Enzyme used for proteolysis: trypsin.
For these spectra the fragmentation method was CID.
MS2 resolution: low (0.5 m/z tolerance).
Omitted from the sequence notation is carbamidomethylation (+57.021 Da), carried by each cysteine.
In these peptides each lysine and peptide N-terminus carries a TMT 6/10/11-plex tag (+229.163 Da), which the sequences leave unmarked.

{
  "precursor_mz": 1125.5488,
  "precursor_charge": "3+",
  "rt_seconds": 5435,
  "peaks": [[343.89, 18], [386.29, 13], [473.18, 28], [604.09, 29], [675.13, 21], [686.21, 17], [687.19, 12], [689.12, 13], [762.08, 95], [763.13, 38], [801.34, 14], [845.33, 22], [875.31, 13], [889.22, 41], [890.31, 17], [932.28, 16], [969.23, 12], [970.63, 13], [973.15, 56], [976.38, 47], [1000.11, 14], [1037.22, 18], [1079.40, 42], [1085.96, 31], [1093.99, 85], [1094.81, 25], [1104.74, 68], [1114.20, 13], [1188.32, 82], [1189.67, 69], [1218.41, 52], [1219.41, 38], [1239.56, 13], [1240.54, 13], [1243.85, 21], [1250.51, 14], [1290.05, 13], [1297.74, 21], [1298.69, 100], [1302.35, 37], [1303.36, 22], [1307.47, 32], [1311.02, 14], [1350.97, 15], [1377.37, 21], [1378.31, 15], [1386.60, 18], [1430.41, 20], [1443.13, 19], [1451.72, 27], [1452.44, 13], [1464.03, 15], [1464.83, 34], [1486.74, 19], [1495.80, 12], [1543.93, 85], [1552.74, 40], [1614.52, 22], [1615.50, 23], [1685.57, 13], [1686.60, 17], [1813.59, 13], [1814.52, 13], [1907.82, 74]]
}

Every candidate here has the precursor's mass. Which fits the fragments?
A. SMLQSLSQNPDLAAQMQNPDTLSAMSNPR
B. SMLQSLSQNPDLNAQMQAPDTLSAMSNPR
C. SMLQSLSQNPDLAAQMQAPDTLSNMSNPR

A; SMLQSLSQNPDLAAQMQNPDTLSAMSNPR.

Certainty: very strong, 99%
Labelled peaks: 762.08 y7; 1093.99 b18^2; 1188.32 y11; 973.15 b16^2 or y18^2; 1218.41 b9; 976.38 y9 or b7; 1079.40 y20^2; 889.22 b6; 1219.41 b9 M+1; 763.13 y7 M+1; 1302.35 y12; 1307.47 b22^2; 604.09 y5; 473.18 y4; 1451.72 b25^2; 1615.50 b13 M+1; 845.33 y15^2; 1303.36 y12 M+1; 1614.52 b13; 1243.85 y23^2; 675.13 y6; 1430.41 y13 or b11; 1386.60 b24^2; 1037.22 b17^2; 890.31 b6 M+1; 1350.97 b23^2; 1464.03 y27^2; 1250.51 b21^2; 1813.59 b15 or y17-H2O; 689.12 b4; 875.31 y8; 1685.57 b14